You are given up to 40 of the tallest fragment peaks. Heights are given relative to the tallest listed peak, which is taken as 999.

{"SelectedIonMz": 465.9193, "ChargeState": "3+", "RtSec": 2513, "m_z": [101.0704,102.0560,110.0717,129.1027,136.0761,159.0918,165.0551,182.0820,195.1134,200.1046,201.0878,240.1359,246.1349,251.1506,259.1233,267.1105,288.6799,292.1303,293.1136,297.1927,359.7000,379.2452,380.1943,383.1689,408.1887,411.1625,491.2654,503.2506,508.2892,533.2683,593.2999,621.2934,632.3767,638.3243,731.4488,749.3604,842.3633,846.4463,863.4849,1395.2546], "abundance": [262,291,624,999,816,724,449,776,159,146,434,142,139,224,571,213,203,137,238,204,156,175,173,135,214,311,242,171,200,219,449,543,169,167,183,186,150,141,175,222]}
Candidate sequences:
#1 KLHELNQKWEA: fairly confident
Modifications: none | Molecular formula: C63H98N18O18 | Calculated mass: 1394.7306 Da | Bond coverage: 3 of 10 | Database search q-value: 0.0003 | From protein: Spectrin alpha chain, non-erythrocytic 1 (SPTAN1, Q13813) | Protein's organism: Homo sapiens
Labelled peaks: 101.07 = imm. Q, 102.06 = imm. E, 110.07 = imm. H, 159.09 = imm. W, 201.09 = y2-H2O+, 246.13 = b4-NH3++, 359.70 = b6-NH3++, 379.25 = b3+, 380.19 = int(LHE), 491.27 = b4-NH3+, 508.29 = b4+, 533.27 = y4+, 846.45 = b7-NH3+, 863.48 = b7+

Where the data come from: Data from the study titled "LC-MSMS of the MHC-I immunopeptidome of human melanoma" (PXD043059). organism=Homo sapiens. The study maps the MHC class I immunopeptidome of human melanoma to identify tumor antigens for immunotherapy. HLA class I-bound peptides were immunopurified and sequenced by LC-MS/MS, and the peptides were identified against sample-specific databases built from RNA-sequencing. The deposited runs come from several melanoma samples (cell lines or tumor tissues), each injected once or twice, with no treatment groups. The samples were not digested with a protease. Tandem mass spectra were obtained on orbitrap.